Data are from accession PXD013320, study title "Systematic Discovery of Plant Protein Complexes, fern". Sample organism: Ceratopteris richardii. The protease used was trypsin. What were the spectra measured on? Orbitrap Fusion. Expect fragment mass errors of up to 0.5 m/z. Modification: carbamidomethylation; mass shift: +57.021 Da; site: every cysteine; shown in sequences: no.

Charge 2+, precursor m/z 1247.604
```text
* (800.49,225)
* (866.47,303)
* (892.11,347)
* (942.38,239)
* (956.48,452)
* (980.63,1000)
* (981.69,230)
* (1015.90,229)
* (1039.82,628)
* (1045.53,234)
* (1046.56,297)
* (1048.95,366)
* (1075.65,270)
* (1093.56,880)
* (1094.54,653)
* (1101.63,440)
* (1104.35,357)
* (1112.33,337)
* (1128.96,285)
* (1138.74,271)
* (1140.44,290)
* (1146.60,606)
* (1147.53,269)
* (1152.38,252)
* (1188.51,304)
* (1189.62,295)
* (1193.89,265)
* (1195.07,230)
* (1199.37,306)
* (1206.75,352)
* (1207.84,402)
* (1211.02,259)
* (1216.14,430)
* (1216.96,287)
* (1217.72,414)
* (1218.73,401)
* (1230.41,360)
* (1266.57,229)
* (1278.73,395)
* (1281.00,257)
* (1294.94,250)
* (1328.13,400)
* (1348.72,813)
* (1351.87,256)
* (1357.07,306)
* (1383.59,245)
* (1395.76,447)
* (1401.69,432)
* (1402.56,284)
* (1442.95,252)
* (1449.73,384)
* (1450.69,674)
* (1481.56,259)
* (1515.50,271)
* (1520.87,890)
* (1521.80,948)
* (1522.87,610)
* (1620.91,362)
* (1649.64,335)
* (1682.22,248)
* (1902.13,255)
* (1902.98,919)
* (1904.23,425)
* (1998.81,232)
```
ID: SEGGFDPNAVATAAILDSSASTIN(+0.98)GK
Reliability: 0.70
Close rivals: none
Matched peaks:
y10	980.63
y11	1093.56
y12	1206.75
y14	1348.72
y15	1449.73
y16	1520.87
y20	1902.13
b11	1045.53
b12	1146.60
b13	1217.72
b15	1401.69
y11-H2O	1075.65
b10-H2O	956.48
y10 isotope	981.69
y11 isotope	1094.54
b12 isotope	1147.53
b13 isotope	1218.73
b15 isotope	1402.56
y16 isotope	1521.80